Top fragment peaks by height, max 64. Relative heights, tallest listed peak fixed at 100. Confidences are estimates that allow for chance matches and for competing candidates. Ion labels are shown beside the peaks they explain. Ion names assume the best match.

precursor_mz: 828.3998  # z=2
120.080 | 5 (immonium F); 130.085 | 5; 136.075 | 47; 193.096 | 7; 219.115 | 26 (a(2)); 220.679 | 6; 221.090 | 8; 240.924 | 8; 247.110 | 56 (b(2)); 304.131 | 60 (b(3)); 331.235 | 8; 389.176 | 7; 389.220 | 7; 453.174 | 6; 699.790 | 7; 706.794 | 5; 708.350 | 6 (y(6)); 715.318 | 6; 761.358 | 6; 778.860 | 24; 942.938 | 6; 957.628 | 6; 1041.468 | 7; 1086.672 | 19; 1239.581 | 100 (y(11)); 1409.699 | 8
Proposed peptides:
1. M[+15.9949]VGLPTAFDMMLTGR 90%
Elemental formula: C71H118N18O21S3
Monoisotopic mass: 1654.7881 Da
Precursor mass error: -1.8 ppm
Neutral mass: 1654.785 Da

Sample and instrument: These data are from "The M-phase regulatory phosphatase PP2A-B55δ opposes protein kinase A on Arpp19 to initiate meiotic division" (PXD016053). In terms of species, the sample is from Xenopus laevis. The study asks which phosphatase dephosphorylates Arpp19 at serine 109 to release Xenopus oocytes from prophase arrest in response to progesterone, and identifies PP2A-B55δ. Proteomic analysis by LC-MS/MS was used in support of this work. The digesting enzyme was trypsin. Recorded on Q Exactive Plus.